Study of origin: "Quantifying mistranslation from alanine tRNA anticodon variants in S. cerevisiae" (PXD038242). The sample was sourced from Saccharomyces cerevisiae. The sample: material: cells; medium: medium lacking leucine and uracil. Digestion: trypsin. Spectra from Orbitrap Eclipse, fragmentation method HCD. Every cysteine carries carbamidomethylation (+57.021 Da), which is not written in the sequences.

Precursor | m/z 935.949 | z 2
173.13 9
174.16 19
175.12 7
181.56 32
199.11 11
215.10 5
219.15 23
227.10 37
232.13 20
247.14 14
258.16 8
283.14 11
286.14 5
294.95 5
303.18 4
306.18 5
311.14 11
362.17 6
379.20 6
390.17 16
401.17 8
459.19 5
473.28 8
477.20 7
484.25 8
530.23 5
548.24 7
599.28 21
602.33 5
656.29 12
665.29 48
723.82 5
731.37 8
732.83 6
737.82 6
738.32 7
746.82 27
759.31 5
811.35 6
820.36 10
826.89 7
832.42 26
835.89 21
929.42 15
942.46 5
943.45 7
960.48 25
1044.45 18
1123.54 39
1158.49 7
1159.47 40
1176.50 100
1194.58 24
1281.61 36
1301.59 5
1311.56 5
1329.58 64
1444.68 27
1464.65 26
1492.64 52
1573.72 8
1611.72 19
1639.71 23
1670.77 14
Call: SLPEYSAYQTEEGIQR [99%]
Calculated mass: 1869.8745 Da | Intensity explained: 29% | Bond coverage: 13 of 15 | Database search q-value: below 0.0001 | Source protein: GTPase-activating protein GYP2 (MDR1, P53258) | Neutral mass: 1869.883 Da | Stretches of unproven order: S1-L2, G13-I14
Annotation: a2 at 173.13; y1 at 175.12; y2 at 303.18; internal PEY at 390.17; y4 at 473.28; internal PEYS at 477.20; internal PEYSA at 548.24; y5 at 602.33; y6 at 731.37; y14-H2O^2 at 826.89; y7 at 832.42; y14^2 at 835.89; y8-H2O at 942.46; y8-NH3 at 943.45; y8 at 960.48; y9 at 1123.54; y10 at 1194.58; y11 at 1281.61; y12 at 1444.68; y13 at 1573.72; y14 at 1670.77